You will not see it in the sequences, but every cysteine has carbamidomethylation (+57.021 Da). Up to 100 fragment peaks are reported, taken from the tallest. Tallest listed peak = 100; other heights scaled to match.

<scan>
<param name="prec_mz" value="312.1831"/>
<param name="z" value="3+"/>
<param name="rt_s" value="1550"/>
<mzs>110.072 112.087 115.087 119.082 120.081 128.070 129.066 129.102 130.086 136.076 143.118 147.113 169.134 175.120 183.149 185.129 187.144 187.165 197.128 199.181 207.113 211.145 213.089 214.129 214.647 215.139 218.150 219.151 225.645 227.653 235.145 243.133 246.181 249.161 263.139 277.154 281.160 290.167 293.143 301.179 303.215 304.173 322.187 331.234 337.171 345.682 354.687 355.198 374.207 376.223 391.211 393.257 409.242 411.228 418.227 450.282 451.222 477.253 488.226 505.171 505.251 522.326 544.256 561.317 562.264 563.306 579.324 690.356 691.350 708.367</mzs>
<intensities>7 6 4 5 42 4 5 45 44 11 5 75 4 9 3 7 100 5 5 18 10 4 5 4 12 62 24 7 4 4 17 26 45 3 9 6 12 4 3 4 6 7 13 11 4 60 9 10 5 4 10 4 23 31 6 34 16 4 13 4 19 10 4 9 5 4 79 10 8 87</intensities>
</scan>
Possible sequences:
1. ILEEFRK 99%
Elemental formula: C43H71N11O12; Calculated monoisotopic mass: 933.5284 Da; Mass error: -1.0 ppm; Share of listed intensity explained: 57%
Ion assignments:
147.113: y1
303.215: y2
450.282: y3
225.645: y3^2+
579.324: y4
290.167: y4^2+
708.367: y5
354.687: y5^2+
411.228: y6^2+
129.102: y1-H2O
130.086: y1-NH3
561.317: y4-H2O
281.160: y4-H2O^2+
690.356: y5-H2O
345.682: y5-H2O^2+
199.181: a2
215.139: internal-LE-CO
243.133: internal-LE
562.264: internal-EEFR
112.087: imm(R-NH3)
120.081: imm(F)

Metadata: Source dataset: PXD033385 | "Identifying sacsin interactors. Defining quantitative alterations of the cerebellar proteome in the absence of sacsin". The study covers Homo sapiens and Mus musculus. Experimental condition: strain: C57BL/6; material: cerebellum; genotype: wild type; extract: whole tissue lysate (8 M urea); method: Orbitrap Exploris 480. Protease for the digest: trypsin. The technique used to fragment the peptides was HCD.